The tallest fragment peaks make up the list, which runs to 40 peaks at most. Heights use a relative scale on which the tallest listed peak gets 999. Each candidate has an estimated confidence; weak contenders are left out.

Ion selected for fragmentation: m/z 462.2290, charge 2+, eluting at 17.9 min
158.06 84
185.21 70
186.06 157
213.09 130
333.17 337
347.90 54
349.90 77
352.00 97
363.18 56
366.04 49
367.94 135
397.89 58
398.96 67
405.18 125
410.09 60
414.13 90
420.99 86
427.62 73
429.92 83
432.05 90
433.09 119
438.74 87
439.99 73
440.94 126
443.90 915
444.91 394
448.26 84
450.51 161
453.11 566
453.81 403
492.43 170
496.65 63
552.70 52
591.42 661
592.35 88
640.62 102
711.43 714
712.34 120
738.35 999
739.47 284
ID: NAFVESEK
ID confidence: secure
Alternative assignments: none in contention
Mods: none; Elemental formula: C40H62N10O15; Intensity explained: 45%; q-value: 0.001; Observed mass: 922.443 Da; Order not fixed by the main ion series: S6-K8
Fragment assignments: a2 = 158.06; b2 = 186.06; b3 = 333.17; y3 = 363.18; y7^2 = 405.18; b4-H2O = 414.13; b4 = 432.05; p-H2O^2 = 453.11; y4 = 492.43; y5 = 591.42; y5+i = 592.35; y6 = 738.35; y6+i = 739.47

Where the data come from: Sample source (organism): Trypanosoma brucei. Sample details: material: cell lysate; treatment: affinity pull-down with TbUMSBP2 bait; extract: high-salt eluate, SDS-PAGE gel band, tryptic digest. Digestion was done with trypsin. MS instrument: LTQ Orbitrap | fragmentation: CID. Fragments were measured at unit resolution, so match them within 0.5 m/z.